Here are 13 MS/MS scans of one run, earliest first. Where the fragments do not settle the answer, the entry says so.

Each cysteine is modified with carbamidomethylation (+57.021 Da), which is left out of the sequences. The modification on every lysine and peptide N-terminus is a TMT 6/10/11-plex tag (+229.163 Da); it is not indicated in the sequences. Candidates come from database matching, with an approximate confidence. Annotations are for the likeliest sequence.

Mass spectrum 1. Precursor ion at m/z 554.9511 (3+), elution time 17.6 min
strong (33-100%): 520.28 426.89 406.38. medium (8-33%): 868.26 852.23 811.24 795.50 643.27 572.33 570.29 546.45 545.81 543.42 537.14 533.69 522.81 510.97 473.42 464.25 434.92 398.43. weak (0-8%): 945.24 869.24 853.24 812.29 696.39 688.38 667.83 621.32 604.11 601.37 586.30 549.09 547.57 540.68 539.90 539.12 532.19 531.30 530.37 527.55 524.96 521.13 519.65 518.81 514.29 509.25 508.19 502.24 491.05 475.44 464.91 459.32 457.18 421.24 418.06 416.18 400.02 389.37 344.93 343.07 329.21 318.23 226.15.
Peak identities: 329.21 [y3], 457.18 [y4], 586.30 [y5], 643.27 [y6], 811.24 [y8], 406.38 [y8 2+], 868.26 [y9], 434.92 [y9 2+], 400.02 [b2], 570.29 [b4], 795.50 [b6], 852.23 [b7], 426.89 [b7 2+], 510.97 [b9 2+], 812.29 [y8 iso1], 853.24 [b7 iso1], 869.24 [y9 iso1]
Top candidate: GP(+15.99)P(+15.99)GPQGPAGEQGPR 70%
Measured neutral mass: 1661.831 Da

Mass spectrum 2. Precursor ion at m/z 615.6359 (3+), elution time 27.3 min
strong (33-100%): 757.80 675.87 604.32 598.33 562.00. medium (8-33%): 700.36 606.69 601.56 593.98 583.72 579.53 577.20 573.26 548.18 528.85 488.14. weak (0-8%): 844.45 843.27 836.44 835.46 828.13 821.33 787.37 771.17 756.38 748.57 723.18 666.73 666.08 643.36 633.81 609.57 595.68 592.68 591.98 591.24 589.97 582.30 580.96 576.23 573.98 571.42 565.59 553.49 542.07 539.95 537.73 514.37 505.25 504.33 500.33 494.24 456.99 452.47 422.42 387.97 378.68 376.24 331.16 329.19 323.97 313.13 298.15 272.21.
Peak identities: no assignments
Top candidate: unknown
Measured neutral mass: 1843.886 Da

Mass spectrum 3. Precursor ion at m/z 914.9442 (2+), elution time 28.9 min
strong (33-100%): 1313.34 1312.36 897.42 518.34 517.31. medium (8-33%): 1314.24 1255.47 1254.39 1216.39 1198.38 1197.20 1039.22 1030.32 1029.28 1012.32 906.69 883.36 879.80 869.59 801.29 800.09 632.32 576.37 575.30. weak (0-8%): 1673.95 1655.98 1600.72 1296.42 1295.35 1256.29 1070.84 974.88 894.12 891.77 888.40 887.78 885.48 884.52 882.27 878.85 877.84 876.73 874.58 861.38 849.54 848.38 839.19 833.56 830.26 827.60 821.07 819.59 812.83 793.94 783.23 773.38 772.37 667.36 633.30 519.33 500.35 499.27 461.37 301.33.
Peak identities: 517.31 [y5], 632.32 [y6], 1029.28 [y10], 1254.39 [y12], 575.30 [b3], 800.09 [b5], 897.42 [b6], 1197.20 [b9], 1312.36 [b10], 1012.32 [y10-NH3], 783.23 [b5-NH3], 1295.35 [b10-NH3], 772.37 [a5], 906.69 [precursor-NH3 2+], 518.34 [y5 iso1], 576.37 [b3 iso1], 633.30 [y6 iso1]
Top candidate: ACNPQPNGEN(+0.98)AISAR 99%
Monoisotopic mass: 1827.8737 Da
Precursor error: +0.1 ppm
Bond coverage: 5 of 14
Protein: Putative phospholipase B-like 2 (PLBD2, Q8NHP8)
Location: 494-508
Measured neutral mass: 1827.874 Da
Residues the ladder does not order: A1-N3, P4-Q5, N7-E9, A11-R15

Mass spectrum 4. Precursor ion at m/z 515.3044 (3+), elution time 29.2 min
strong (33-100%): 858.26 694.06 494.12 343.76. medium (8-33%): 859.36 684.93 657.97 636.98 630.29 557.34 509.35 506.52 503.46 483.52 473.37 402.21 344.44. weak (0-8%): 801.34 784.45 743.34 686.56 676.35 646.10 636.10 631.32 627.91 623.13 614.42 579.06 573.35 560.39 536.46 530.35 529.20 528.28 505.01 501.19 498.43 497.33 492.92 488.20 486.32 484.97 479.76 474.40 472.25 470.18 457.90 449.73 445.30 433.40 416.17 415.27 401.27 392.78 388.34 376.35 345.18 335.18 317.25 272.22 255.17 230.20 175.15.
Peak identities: 175.15 [y1], 272.22 [y2], 686.56 [y4], 801.34 [y5], 486.32 [y7 2+], 614.42 [y11 2+], 317.25 [b1], 388.34 [b2], 445.30 [b3], 630.29 [b6], 743.34 [b7], 858.26 [b8], 636.98 [b10 2+], 784.45 [y5-NH3], 343.76 [y8 3+ or y4 2+], 509.35 [precursor-H2O 3+], 631.32 [b6 iso1], 859.36 [b8 iso1]
Top candidate: SAGAGGIDGKPR 99%
Monoisotopic mass: 1542.8884 Da
Precursor error: +1.9 ppm
Bond coverage: 9 of 11
Protein: Mitochondrial 2-oxoglutarate/malate carrier protein (SLC25A11, Q02978)
Location: 6-17
Measured neutral mass: 1542.891 Da
Residues the ladder does not order: A4-G5, G9-K10

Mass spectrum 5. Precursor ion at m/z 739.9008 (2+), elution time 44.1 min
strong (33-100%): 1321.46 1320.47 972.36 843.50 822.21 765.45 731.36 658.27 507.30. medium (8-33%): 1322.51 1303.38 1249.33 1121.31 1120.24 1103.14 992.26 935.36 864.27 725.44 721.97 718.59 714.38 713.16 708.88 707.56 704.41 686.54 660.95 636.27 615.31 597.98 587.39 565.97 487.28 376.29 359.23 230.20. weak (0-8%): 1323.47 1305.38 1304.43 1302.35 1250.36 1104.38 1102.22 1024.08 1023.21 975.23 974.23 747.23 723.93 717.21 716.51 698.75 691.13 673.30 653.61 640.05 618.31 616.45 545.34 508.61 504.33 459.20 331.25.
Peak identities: 376.29 [y1], 507.30 [y2], 636.27 [y3], 765.45 [y4], 864.27 [y5], 992.26 [y6], 359.23 [b1], 487.28 [b2], 615.31 [b3], 714.38 [b4], 843.50 [b5], 972.36 [b6], 618.31 [y3-H2O], 747.23 [y4-H2O], 331.25 [a1], 459.20 [a2], 587.39 [a3], 731.36 [precursor-H2O 2+], 616.45 [b3 iso1]
Top candidate: EQQVEEMK 99%
Monoisotopic mass: 1477.7852 Da
Precursor error: +1.2 ppm
Bond coverage: 7 of 7
Protein: Myosin-9 (MYH9, P35579)
Location: 1531-1538
Measured neutral mass: 1477.787 Da
Residues the ladder does not order: none

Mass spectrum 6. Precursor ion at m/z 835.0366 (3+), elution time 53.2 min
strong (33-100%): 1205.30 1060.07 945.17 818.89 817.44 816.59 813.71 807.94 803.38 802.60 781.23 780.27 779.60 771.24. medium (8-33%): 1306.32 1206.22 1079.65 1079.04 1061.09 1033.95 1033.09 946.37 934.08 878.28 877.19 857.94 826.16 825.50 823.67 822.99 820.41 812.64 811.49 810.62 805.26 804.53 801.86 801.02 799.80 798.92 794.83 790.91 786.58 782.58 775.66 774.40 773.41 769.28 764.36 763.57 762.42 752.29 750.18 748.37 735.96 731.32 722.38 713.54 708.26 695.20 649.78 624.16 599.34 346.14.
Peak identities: 346.14 [y3], 624.16 [y5], 695.20 [y6], 945.17 [y8], 1060.07 [y9], 599.34 [y10 2+], 649.78 [y11 2+], 735.96 [y13 2+], 813.71 [y15 2+], 878.28 [y16 2+], 748.37 [b4], 877.19 [b5], 1205.30 [b9], 1306.32 [b10], 722.38 [b11 2+], 779.60 [b12 2+], 823.67 [b13 2+], 1079.65 [b17 2+], 1061.09 [y9 iso1], 1206.22 [b9 iso1]
Top candidate: FNQEEGVGDTHN(+0.98)SYAYDGNR 95%
Monoisotopic mass: 2502.0887 Da
Precursor error: -0.3 ppm
Bond coverage: 11 of 19
Protein: E3 ubiquitin-protein ligase RNF123 (RNF123, Q5XPI4)
Location: 158-177
Measured neutral mass: 2502.088 Da
Residues the ladder does not order: F1-E4, G6-V7, G8-D9, Y16-D17, G18-R20

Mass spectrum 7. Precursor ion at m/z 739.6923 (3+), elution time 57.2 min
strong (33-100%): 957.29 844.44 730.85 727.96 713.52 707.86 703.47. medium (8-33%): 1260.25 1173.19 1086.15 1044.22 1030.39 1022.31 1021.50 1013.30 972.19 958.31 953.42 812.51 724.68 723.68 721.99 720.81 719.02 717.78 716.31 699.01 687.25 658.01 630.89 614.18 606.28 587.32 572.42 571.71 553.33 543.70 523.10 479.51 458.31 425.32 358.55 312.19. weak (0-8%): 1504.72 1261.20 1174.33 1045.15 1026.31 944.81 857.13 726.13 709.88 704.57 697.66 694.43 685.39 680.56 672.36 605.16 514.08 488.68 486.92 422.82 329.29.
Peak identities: 312.19 [y2], 425.32 [y3], 553.33 [y4], 713.52 [y5], 812.51 [y6], 972.19 [y7], 486.92 [y7 2+], 543.70 [y8 2+], 630.89 [y10 2+], 687.25 [y11 2+], 329.29 [b1], 458.31 [b2], 716.31 [b4], 844.44 [b5], 422.82 [b5 2+], 957.29 [b6], 479.51 [b6 2+], 703.47 [b10 2+], 1504.72 [b11], 953.42 [b14 2+], 1022.31 [b15 2+], 614.18 [b9-H2O 2+], 694.43 [b10-H2O 2+], 587.32 [b3 or y9 2+], 958.31 [b6 iso1]
Top candidate: VEEEQLSSNCVCQIHR 99%
Monoisotopic mass: 2216.0517 Da
Precursor error: +1.5 ppm
Bond coverage: 13 of 15
Protein: Replication protein A 70 kDa DNA-binding subunit (RPA1, P27694)
Location: 66-81
Measured neutral mass: 2216.055 Da
Residues the ladder does not order: none

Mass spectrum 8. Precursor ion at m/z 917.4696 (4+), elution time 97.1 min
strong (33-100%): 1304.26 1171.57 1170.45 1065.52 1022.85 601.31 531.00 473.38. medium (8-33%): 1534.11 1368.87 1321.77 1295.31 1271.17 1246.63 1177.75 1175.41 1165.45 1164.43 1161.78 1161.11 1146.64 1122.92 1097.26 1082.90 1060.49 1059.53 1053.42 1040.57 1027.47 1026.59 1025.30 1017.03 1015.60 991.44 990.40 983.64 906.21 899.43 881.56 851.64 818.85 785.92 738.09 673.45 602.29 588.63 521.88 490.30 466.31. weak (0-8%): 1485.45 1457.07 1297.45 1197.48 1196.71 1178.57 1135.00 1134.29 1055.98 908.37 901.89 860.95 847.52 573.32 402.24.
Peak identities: 466.31 [y4 2+], 531.00 [y5 2+], 588.63 [y6 2+], 673.45 [y8 2+], 738.09 [y9 2+], 851.64 [y11 2+], 1135.00 [y16 2+], 1271.17 [y19 2+], 1321.77 [y20 2+], 881.56 [y20 3+], 1485.45 [y23 2+], 1534.11 [y24 2+], 1022.85 [y24 3+], 1065.52 [y25 3+], 402.24 [b2], 601.31 [b4], 908.37 [b16 2+], 983.64 [b17 2+], 1040.57 [b18 2+], 1097.26 [b19 2+], 1161.78 [b20 2+], 1197.48 [b21 2+], 1246.63 [b22 2+], 1304.26 [b23 2+], 1368.87 [b24 2+], 1457.07 [y9-H2O], 1295.31 [b23-H2O 2+], 573.32 [a4], 473.38 [y2 or b3], 602.29 [b4 iso1]
Top candidate: ATAQPPTETGESSQAEENIEAVDETKPK with a sodium ion in place of a proton (+21.982 Da); the site is not settled 90%
Protein: Neuromodulin (GAP43, P17677)
Location: 191-218
Measured neutral mass: 3665.849 Da

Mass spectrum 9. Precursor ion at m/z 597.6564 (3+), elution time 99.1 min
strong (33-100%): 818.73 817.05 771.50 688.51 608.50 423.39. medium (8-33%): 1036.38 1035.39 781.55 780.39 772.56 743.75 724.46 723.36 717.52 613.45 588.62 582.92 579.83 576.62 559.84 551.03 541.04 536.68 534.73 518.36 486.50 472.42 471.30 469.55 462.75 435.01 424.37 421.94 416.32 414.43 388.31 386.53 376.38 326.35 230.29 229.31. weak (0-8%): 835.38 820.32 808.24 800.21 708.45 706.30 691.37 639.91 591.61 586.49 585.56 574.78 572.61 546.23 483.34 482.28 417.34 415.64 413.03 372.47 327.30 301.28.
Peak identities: 376.38 [y1], 576.62 [y3], 691.37 [y4], 534.73 [y7 2+], 591.61 [y8 2+], 639.91 [y9 2+], 688.51 [y10 2+], 416.32 [b2], 723.36 [b5], 551.03 [b8 2+], 608.50 [b9 2+], 708.45 [b11 2+], 388.31 [a2], 486.50 [y6 2+ or b7 2+], 417.34 [b2 iso1], 724.46 [b5 iso1]
Top candidate: GEPPLPEEDLSK + a sodium ion in place of a proton (+21.982 Da) (site open) 90%
Protein: Eukaryotic translation initiation factor 3 subunit H (EIF3H, O15372)
Location: 292-303
Measured neutral mass: 1789.947 Da

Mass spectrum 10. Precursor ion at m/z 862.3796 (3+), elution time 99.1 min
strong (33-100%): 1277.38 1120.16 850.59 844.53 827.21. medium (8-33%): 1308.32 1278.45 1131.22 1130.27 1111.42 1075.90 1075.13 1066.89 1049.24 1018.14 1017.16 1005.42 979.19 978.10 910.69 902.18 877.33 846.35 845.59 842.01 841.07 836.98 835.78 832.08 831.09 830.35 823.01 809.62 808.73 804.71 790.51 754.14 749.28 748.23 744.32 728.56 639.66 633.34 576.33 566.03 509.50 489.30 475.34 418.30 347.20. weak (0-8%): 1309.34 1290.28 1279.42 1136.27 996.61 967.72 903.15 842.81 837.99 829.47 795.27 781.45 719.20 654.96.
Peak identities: 347.20 [y3], 418.30 [y4], 489.30 [y5], 576.33 [y6], 633.34 [y7], 748.23 [y8], 877.33 [y9], 1136.27 [y12], 1308.32 [y14], 654.96 [y14 2+], 728.56 [y15 2+], 475.34 [b2], 744.32 [b5], 902.18 [b7], 1277.38 [b10], 754.14 [b13 2+], 1005.42 [b18 2+], 1049.24 [b19 2+], 1120.16 [b21 2+], 719.20 [y15-H2O 2+], 795.27 [b14-H2O 2+], 967.72 [b17-H2O 2+], 996.61 [b18-H2O 2+], 749.28 [y8 iso1], 903.15 [b7 iso1], 1278.45 [b10 iso1], 1309.34 [y14 iso1]
Top candidate: NMPGDSADLFGDGTTEDGSAAN(+0.98)GR 90%
Monoisotopic mass: 2584.1186 Da
Precursor error: -0.6 ppm
Bond coverage: 14 of 23
Protein: Caytaxin (ATCAY, Q86WG3)
Location: 129-152
Measured neutral mass: 2584.117 Da
Residues the ladder does not order: N1-M2, P3-D5, S6-A7, D8-L9, G11-D12, N22-R24

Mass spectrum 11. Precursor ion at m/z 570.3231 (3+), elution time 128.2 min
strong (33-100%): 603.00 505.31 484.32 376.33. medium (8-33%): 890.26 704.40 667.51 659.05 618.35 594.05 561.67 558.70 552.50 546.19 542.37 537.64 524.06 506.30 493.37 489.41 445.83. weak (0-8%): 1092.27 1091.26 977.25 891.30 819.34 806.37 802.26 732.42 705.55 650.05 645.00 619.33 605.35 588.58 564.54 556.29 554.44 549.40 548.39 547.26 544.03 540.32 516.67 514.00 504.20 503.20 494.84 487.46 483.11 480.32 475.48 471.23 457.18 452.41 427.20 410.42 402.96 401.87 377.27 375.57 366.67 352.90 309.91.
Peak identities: 376.33 [y1], 505.31 [y2], 618.35 [y3], 732.42 [y4], 503.20 [y7 2+], 605.35 [b3], 704.40 [b4], 489.41 [b7 2+], 546.19 [b8 2+], 603.00 [b9 2+], 667.51 [b10 2+], 594.05 [b9-H2O 2+], 445.83 [y6 2+ or b6 2+], 890.26 [b6 or y6], 377.27 [y1 iso1], 506.30 [y2 iso1], 619.33 [y3 iso1], 705.55 [b4 iso1]
Top candidate: VFEVN(+0.98)ASNLEK 95%
Monoisotopic mass: 1707.9449 Da
Precursor error: +1.5 ppm
Bond coverage: 6 of 10
Protein: Leucine--tRNA ligase, cytoplasmic (LARS1, Q9P2J5)
Location: 29-39
Measured neutral mass: 1707.947 Da
Residues the ladder does not order: V1-E3, N5-S7

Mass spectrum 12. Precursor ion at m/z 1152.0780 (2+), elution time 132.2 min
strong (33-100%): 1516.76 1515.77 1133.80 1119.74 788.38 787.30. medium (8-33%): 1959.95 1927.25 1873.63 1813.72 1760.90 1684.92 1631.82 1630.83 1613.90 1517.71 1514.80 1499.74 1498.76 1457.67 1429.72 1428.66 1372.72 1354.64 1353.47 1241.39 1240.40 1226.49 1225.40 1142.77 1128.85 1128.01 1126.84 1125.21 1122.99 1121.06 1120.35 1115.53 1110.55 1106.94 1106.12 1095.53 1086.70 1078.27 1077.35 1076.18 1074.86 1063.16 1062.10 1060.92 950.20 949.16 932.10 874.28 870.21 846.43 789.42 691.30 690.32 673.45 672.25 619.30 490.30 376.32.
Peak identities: 376.32 [y1], 490.30 [y2], 619.30 [y3], 690.32 [y4], 1241.39 [y8], 1372.72 [y9], 1429.72 [y10], 1516.76 [y11], 1631.82 [y12], 1760.90 [y13], 1873.63 [y14], 672.25 [b4], 787.30 [b5], 874.28 [b6], 1225.40 [b9], 1354.64 [b10], 1813.72 [b14], 846.43 [a6], 673.45 [b4 iso1], 691.30 [y4 iso1], 788.38 [b5 iso1], 1226.49 [b9 iso1], 1517.71 [y11 iso1]
Top candidate: LSLEDSGMYQ(+0.98)CVAENK 70%; else LSLEDSGMYQCVAENK with an M+1 precursor 20%
Protein: Contactin-2 (CNTN2, Q02246)
Location: 385-400
Measured neutral mass: 2302.141 Da

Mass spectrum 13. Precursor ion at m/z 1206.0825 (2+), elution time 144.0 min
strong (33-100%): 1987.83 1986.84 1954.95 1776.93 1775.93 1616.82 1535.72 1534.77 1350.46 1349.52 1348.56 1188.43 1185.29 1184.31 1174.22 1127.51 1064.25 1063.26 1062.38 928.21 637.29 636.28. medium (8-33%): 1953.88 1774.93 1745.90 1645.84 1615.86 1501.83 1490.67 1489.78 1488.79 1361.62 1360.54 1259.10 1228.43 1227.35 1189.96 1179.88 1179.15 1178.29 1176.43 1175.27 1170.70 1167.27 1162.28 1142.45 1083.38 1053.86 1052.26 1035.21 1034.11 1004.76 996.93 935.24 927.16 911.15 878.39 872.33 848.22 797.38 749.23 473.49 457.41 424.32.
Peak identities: 1348.56 [y12], 1534.77 [y14], 1775.93 [y16], 1987.83 [y18], 424.32 [b2], 636.28 [b4], 749.23 [b5], 1360.54 [b11], 1489.78 [b12], 1142.45 [b9-H2O], 1063.26 [y19 2+ or b8], 1361.62 [b11 iso1], 1490.67 [b12 iso1], 1535.72 [y14 iso1], 1776.93 [y16 iso1]
Top candidate: GHPDLQGQ(+0.98)PAEEIFESVGDR 35%; else GHPDLQ(+0.98)GQPAEEIFESVGDR 5%
Measured neutral mass: 2410.150 Da

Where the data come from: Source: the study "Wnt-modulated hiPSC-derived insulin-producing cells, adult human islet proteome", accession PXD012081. The analysed material came from Homo sapiens. Recorded for this sample: run type: fraction series; material: hiPSC-derived pancreatic endocrine cells and adult pancreatic islets (mixed in TMT pool); extract: basic pH reversed-phase peptide fraction. The digesting enzyme was trypsin. For these measurements the instrument was Orbitrap Fusion and fragmentation was done by CID. Fragment m/z values are accurate only to about 0.5.